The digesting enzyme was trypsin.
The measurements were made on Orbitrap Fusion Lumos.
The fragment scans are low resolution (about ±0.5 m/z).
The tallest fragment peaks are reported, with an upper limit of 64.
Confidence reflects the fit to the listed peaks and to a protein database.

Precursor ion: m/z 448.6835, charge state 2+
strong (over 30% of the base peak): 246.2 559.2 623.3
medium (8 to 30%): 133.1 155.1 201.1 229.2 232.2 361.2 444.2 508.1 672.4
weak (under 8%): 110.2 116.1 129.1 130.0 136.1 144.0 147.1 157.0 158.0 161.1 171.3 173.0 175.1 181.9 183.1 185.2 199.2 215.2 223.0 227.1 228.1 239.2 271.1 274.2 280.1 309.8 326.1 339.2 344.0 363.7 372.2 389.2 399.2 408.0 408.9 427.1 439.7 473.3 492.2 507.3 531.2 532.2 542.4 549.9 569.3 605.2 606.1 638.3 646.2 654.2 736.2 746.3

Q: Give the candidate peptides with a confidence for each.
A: C(+57.02)LDM(+15.99)EGR
Certainty: 0.99

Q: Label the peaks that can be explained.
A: 133.1 a1 | 175.1 y1 | 215.2 y2-NH3 | 232.2 y2 | 246.2 a2 | 274.2 b2 | 361.2 y3 or a3 | 389.2 b3 | 508.1 y4 | 605.2 y5-H2O | 623.3 y5 | 736.2 y6